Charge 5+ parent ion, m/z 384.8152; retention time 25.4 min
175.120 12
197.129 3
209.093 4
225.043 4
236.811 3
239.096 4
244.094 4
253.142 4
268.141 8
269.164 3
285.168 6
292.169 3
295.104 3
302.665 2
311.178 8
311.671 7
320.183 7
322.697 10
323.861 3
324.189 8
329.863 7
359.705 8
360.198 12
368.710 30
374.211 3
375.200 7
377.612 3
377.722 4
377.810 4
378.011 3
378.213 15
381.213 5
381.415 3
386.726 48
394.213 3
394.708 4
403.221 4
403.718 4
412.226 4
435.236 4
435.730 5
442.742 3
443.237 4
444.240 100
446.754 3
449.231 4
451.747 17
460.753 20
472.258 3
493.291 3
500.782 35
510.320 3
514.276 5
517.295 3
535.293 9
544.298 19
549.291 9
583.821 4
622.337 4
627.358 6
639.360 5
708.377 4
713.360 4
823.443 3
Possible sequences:
  QRPKEPPSLDQLRAER - 99%
Calculated mass: 1919.0337 Da
Precursor error: +3.1 ppm
Intensity explained: 78%
Taxon: Homo sapiens
Neutral mass: 1919.040 Da
Residues whose order the peaks leave open: Q1-R2, P3-K4, L12-R13, A14-E15
Fragment assignments: 175.120 [y1] | 244.094 [DQ internal] | 268.141 [b2-NH3] | 285.168 [b2] | 311.178 [b5-H2O²⁺] | 311.671 [b5-NH3²⁺] | 320.183 [b5²⁺] | 322.697 [y5²⁺] | 359.705 [b6-H2O²⁺] | 360.198 [b6-NH3²⁺] | 368.710 [b6²⁺] | 375.200 [y3] | 377.722 [y6-H2O²⁺] | 378.213 [y6-NH3²⁺] | 381.213 [prec-H2O⁵⁺] | 381.415 [prec-NH3⁵⁺] | 386.726 [y6²⁺] | 435.236 [y7-H2O²⁺] | 435.730 [y7-NH3²⁺] | 444.240 [y7²⁺] | 451.747 [b8-H2O²⁺] | 460.753 [b8²⁺] | 493.291 [b4-NH3] | 500.782 [y8²⁺] | 510.320 [b4] | 514.276 [y4-NH3] | 517.295 [b9²⁺] | 535.293 [y9-H2O²⁺] | 544.298 [y9²⁺] | 583.821 [y10-H2O²⁺] | 622.337 [b5-NH3] | 627.358 [y5-NH3] | 639.360 [b5]

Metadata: Organism: Homo sapiens. Proteins were proteolysed with trypsin. Precursors were fragmented using HCD.